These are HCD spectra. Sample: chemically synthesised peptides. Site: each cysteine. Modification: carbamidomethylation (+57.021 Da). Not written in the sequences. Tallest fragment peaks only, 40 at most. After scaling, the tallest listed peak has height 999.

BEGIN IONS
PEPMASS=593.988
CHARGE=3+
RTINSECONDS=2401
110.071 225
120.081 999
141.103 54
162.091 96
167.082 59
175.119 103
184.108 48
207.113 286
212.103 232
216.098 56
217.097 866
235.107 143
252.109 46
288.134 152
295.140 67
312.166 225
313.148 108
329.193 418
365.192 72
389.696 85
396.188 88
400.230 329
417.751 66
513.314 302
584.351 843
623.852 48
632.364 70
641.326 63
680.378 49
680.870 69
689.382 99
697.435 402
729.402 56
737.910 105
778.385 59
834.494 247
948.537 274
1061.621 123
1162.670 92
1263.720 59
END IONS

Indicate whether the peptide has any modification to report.
No, none to report.

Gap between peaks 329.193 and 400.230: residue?
The gap comes to 71.037. The residue that fits is alanine (A), residue mass 71.037.

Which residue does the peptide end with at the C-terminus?
The residue is arginine (R).

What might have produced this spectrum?
FSAPNTTLNHLALAPGR
Confidence: very high

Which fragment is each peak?
120.081 is F immonium, 217.097 is b2-18, 584.351 is y6, 329.193 is y3, 697.435 is y7, 400.230 is y4, 513.314 is y5, 207.113 is a2, 948.537 is y9, 834.494 is y8, 212.103 is PN internal, 110.071 is H immonium, 312.166 is y3-17, 288.134 is b3-18, 235.107 is b2, 1061.621 is y10, 313.148 is PNT internal, 737.910 is y14^2+, 175.119 is y1, 689.382 is y13^2+, 1162.670 is y11, 365.192 is LNH internal, 632.364 is y12^2+, 680.870 is y13-17^2+, 295.140 is PNT-18 internal, 417.751 is y8^2+, 641.326 is PNTTLN internal, 1263.720 is y12, 729.402 is y14-17^2+, 216.098 is NT internal, 680.378 is y13-18^2+, 623.852 is y12-17^2+, 184.108 is PN-28 internal, 252.109 is NH internal

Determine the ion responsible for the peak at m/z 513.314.
m/z 513.314 is labelled y5, which refers to the last 5 residues (LAPGR), charge 1+.

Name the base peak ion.
That's F immonium at m/z 120.081, in other words the immonium ion of phenylalanine.

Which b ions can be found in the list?
b2.

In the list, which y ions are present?
y1, y3, y4, y5, y6, y7, y8, y9, y10, y11, y12, y13 and y14.